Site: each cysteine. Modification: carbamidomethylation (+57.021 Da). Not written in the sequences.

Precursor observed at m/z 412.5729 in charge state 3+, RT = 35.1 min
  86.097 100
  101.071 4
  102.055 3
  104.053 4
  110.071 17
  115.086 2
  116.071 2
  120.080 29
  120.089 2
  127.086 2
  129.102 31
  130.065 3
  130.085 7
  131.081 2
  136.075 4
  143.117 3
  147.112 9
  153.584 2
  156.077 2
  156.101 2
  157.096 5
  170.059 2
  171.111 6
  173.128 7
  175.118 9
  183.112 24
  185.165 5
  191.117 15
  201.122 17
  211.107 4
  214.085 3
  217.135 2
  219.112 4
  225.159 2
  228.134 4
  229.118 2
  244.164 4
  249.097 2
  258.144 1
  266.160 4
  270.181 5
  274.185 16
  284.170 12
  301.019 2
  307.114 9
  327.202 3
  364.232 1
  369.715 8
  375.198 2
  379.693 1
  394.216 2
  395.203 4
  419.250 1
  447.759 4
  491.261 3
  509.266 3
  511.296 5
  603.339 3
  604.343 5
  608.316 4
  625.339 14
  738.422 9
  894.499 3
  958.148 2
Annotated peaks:
mz,ion
147.112,y1
284.170,y2
511.296,y4
625.339,y5
738.422,y6
369.715,y6^2
419.250,y7^2
447.759,y8^2
229.118,b2
129.102,y1-H2O
130.085,y1-NH3
266.160,y2-H2O
394.216,y3-H2O
395.203,y3-NH3
608.316,y5-NH3
211.107,b2-H2O
102.055,a1
201.122,a2
143.117,int IG-CO
157.096,int GV
171.111,int IG
228.134,int IN
270.181,int VIG
327.202,int VIN
86.097,imm L/I
101.071,imm Q
110.071,imm H
Assignment: EVIGVINVQHK
Probability: 0.99
Mods: none; Formula: C55H94N16O16; Explained intensity: 61%; Bond coverage: 8 of 10; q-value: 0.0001; From protein: ANTAR domain-containing protein (NITMOv2_1249, A0A0K2GAP7); Species: Nitrospira moscoviensis; Precursor neutral mass: 1234.697 Da

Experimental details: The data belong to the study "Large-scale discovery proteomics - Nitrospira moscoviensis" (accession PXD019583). The sample material stems from Nitrospira moscoviensis. Sample conditions: run type: fraction series; strain: M-1; genome: NZ_CP011801.1; material: cells; medium: NOB mineral salts medium with nitrite; setting: membrane bioreactor, steady state; extract: soluble protein fraction, high pH reversed-phase fractionated; fraction: high pH fraction 4. Proteolysis was carried out with trypsin. Instrument used: Q Exactive.